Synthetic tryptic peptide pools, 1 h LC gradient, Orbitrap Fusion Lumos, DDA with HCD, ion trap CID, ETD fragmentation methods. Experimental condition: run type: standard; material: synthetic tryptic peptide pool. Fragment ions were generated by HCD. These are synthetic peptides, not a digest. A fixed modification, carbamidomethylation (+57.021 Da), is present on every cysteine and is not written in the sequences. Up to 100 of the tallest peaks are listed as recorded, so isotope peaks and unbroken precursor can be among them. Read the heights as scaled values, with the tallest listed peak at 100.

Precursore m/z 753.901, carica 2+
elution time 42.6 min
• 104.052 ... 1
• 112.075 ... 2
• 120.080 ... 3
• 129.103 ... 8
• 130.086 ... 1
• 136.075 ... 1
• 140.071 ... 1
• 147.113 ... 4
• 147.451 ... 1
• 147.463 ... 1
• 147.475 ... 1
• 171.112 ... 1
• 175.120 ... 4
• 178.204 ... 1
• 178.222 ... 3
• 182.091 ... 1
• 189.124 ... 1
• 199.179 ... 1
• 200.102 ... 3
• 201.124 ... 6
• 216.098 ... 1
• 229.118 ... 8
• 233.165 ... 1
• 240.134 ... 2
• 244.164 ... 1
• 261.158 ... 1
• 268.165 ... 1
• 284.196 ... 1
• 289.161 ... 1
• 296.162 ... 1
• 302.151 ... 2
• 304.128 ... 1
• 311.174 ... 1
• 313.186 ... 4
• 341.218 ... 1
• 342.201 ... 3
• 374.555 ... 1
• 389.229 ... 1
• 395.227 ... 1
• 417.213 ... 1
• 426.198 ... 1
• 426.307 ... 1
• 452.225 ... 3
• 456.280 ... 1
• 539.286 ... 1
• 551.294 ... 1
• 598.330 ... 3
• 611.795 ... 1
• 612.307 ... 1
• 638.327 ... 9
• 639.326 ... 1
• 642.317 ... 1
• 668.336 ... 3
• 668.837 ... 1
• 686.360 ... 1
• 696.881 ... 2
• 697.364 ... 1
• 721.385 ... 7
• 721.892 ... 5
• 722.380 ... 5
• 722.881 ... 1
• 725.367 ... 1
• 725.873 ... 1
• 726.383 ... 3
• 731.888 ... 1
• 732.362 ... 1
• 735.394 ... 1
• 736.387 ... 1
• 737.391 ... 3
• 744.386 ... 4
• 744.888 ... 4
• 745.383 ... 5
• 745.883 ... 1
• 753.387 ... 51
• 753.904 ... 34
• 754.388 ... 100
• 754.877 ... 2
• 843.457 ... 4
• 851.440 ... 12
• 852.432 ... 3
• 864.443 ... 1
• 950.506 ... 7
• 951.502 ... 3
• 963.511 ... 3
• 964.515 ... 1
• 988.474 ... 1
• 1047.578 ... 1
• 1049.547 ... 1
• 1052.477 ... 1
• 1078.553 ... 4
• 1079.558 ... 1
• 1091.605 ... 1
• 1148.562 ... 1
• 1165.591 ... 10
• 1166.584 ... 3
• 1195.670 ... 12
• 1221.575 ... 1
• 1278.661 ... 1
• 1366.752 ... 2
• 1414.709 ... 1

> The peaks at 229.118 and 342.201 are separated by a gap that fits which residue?
The gap is 113.083, which matches leucine or isoleucine (L/I), residue mass 113.084.

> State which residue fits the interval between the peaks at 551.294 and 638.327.
With a residue mass of 87.032, serine (S) matches the gap of 87.033.

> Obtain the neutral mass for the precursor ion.
Neutral mass: 1505.787 Da; formula: (m/z − 1.00728) × 2.

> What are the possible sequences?
DLLSQVNVSVYNR, very strong, 99%

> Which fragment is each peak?
imm(Y) (136.075); y1 (175.120); a2 (201.124); int SQ (216.098); b2 (229.118); y2 (289.161); int VNV (313.186); b3 (342.201); y7-H2O²⁺ (417.213); y3 (452.225); b5-H2O (539.286); y4 (551.294); y5 (638.327); y5 iso1 (639.326); y6 (737.391); precursor-H2O²⁺ (744.888); precursor-NH3²⁺ (745.383); precursor-NH3²⁺ iso1 (745.883); precursor²⁺ (753.904); y7 (851.440); b8-NH3 (852.432); y8 (950.506); y8 iso1 (951.502); y9 (1078.553); y9 iso1 (1079.558); y10-NH3 (1148.562); y10 (1165.591); y10 iso1 (1166.584); y11 (1278.661)

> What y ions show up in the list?
y1, y2, y3, y4, y5, y6, y7, y8, y9, y10 and y11.

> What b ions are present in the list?
b2 and b3.